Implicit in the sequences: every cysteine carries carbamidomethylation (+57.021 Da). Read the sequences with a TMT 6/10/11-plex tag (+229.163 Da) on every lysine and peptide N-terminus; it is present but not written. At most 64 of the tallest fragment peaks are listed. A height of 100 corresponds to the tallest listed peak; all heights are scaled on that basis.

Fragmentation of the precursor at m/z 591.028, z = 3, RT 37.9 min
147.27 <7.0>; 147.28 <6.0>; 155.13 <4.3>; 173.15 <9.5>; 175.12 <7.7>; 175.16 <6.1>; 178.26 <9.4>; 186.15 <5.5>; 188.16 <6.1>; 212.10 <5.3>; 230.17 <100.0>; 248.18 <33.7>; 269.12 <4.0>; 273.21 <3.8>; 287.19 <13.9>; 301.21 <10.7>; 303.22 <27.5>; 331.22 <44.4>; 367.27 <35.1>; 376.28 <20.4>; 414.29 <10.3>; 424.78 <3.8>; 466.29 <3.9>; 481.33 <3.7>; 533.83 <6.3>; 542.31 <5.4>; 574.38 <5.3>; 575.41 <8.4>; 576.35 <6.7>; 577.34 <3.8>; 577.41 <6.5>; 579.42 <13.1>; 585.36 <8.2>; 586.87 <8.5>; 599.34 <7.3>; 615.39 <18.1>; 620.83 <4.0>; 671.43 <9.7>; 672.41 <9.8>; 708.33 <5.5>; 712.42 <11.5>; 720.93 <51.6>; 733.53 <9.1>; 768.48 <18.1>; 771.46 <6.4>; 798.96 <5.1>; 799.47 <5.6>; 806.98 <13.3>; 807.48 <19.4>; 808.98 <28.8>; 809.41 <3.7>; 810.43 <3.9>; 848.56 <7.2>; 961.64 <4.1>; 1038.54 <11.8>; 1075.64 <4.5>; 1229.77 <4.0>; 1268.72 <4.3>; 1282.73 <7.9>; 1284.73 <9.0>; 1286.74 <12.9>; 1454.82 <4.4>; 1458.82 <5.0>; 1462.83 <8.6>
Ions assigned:
| m/z | ion |
|---|---|
| 376.28 | y_1 +K |
| 733.53 | y_2 +K |
| 367.27 | y_2 2+ |
| 848.56 | y_3 +D |
| 424.78 | y_3 2+ |
| 961.64 | y_4 +L |
| 481.33 | y_4 2+ |
| 586.87 | y_6 2+ +PN |
| 1229.77 | y_7 +G |
| 615.39 | y_7 2+ |
| 672.41 | y_8 2+ +N |
| 720.93 | y_9 2+ +P |
| 331.22 | b_1 +T |
| 542.31 | b_3 +PN |
| 599.34 | b_4 +G |
| 810.43 | b_6 +PN |
| 1038.54 | b_8 +LD |
| 712.42 | y_9-NH3 2+ |
| 303.22 | a_1 |
| 585.36 | p-NH3 3+ |
| 269.12 | int. PNG |
| 230.17 | intact tag |
Potential peptides:
#1 TPNGPNLDKK 99%
PTMs: only the fixed ones
Chemical formula: C70[13C]12H138N17[15N]3O22
Calculated mass: 1770.0608 Da
Explained intensity: 52%
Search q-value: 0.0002
Stretches of unproven order: P5-N6

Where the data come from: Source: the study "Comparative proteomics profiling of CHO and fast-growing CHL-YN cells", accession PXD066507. The sample originates from Cricetulus griseus. The sample: tmt channels: CHO-K1-IgG cells, CHL-YN-IgG cells, lung tissue (triplicates); fraction: 12. Cleaved with trypsin. The spectra come from Orbitrap Fusion Lumos, and fragmentation was by HCD.